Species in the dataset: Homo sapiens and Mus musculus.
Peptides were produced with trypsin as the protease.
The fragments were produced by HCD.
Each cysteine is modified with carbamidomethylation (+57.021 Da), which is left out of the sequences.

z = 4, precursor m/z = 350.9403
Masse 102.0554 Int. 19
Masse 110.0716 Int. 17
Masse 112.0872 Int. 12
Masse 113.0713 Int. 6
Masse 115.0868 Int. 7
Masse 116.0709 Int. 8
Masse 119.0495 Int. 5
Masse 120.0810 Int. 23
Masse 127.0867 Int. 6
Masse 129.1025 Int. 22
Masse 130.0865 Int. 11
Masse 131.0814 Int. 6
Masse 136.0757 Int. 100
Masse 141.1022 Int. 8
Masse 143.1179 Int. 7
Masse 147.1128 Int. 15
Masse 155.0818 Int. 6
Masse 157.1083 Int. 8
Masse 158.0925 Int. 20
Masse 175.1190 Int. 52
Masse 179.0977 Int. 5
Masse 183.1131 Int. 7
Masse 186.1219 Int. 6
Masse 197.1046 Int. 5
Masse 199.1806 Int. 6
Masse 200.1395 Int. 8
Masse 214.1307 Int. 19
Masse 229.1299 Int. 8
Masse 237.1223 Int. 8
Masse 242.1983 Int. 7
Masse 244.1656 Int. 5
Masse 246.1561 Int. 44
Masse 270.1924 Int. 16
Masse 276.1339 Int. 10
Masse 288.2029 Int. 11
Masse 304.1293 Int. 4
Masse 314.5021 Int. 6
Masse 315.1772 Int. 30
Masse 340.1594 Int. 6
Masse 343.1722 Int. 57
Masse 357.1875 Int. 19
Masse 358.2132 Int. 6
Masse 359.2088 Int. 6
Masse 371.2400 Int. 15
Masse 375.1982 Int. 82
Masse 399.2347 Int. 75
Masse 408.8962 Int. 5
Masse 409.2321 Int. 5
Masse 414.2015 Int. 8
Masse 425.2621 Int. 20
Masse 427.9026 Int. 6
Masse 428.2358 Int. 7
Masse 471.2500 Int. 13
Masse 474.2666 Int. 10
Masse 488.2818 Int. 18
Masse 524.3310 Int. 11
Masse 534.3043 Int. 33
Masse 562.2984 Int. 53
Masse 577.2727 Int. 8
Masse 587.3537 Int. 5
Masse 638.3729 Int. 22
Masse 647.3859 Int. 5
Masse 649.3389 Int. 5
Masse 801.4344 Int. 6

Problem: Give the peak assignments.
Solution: 102.0554 [immonium E] | 110.0716 [immonium H] | 112.0872 [immonium R-NH3] | 136.0757 [immonium Y] | 157.1083 [y1-H2O] | 158.0925 [y1-NH3] | 175.1190 [y1] | 197.1046 [b2-NH3] | 214.1307 [b2] | 270.1924 [y2-H2O] | 288.2029 [y2] | 315.1772 [a3] | 343.1722 [b3] | 425.2621 [y3] | 471.2500 [y8-H2O++] | 524.3310 [y4] | 638.3729 [y5] | 801.4344 [y6]

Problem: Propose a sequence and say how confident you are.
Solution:
1) RGEVGTYNVHLR (confidence 99%)

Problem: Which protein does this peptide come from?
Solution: Integrin beta-4 (Itgb4, A2A863, Mus musculus), residues 403 to 414.

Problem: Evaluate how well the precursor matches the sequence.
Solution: theoretical_mz=350.9403; error=0.0 ppm.

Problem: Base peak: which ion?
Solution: The signal at m/z 136.0757 corresponds to immonium Y, namely the immonium ion of tyrosine.